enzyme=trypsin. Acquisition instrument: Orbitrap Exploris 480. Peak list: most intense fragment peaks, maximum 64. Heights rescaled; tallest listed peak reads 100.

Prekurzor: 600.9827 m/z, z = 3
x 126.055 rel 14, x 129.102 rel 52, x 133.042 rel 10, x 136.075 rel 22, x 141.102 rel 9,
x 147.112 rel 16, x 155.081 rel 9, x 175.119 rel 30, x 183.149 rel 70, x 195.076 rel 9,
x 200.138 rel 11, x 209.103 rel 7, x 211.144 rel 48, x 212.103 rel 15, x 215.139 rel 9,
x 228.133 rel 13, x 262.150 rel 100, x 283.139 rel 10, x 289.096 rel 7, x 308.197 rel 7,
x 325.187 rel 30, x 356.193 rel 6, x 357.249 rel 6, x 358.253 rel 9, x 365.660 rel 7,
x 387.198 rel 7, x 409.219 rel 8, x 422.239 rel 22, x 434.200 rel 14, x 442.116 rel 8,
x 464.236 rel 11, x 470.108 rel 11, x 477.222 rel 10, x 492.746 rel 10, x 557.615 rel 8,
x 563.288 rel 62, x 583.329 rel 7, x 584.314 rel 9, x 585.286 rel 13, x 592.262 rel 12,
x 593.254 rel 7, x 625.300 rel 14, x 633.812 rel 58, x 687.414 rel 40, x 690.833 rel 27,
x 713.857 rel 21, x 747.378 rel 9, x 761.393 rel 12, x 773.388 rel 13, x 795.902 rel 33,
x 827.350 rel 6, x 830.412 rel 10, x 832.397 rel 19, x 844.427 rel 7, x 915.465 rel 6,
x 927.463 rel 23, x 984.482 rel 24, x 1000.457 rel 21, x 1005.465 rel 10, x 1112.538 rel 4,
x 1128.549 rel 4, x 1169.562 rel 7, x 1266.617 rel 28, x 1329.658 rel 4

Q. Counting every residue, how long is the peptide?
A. 18 residues.

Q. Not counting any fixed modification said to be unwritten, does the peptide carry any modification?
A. Nope.

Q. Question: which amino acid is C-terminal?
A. Arginine, written R.

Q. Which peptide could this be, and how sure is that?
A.
* IPPLNPGQGPGPNKGDSR (near certain)

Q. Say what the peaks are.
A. 155.081: internal-PG | 175.119: y1 | 183.149: a2 | 200.138: internal-LN-28 | 211.144: b2 | 212.103: internal-NP | 228.133: internal-LN | 262.150: y2 | 283.139: internal-PGQ | 308.197: b3 | 325.187: internal-PLN | 387.198: y7^2 | 422.239: internal-PPLN | 434.200: y4 | 464.236: y9^2 | 492.746: y10^2 | 563.288: y17^3 | 585.286: y12^2 | 625.300: y13-17^2 | 633.812: y13^2 | 690.833: y14^2 | 747.378: y15^2 | 761.393: b16-18^2 | 773.388: y7 | 795.902: y16^2 | 830.412: y8 | 844.427: y17^2 | 927.463: y9 | 984.482: y10 | 1112.538: y11 | 1169.562: y12 | 1266.617: y13